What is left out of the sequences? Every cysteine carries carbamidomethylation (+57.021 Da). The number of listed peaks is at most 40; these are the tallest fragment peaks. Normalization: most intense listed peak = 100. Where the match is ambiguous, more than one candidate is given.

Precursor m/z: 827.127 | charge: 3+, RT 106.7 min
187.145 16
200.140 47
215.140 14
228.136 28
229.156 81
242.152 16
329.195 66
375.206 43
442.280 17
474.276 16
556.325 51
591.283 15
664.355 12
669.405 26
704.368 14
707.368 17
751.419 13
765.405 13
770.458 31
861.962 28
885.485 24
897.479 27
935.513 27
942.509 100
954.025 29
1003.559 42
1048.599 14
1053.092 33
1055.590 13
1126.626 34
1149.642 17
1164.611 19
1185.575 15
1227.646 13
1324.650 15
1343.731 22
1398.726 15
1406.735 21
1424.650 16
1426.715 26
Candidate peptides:
* NLFVVLAHEIGHTLGLTHSPAPR	very strong, 99%
Mods: none; Molecular formula: C113H179N33O30; Bond coverage: 12 of 22
Assignments: int(TL-CO) = 187.145, a2 = 200.140, int(TL) = 215.140, b2 = 228.136, b3 = 375.206, b4 = 474.276, y6 = 664.355, b6-NH3 = 669.405, y21+++ = 751.419, y7 = 765.405, y16++ = 861.962, y17++ = 897.479, y9 = 935.513, y18++ = 954.025, y19++ = 1003.559, y10 = 1048.599, y20++ = 1053.092, y21++ = 1126.626, y11 = 1149.642, y13 = 1343.731

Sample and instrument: Sample: Homo sapiens. Sample details: material: decellularized lung tissue. Enzyme used for proteolysis: trypsin. These are HCD spectra acquired on Orbitrap Fusion Lumos.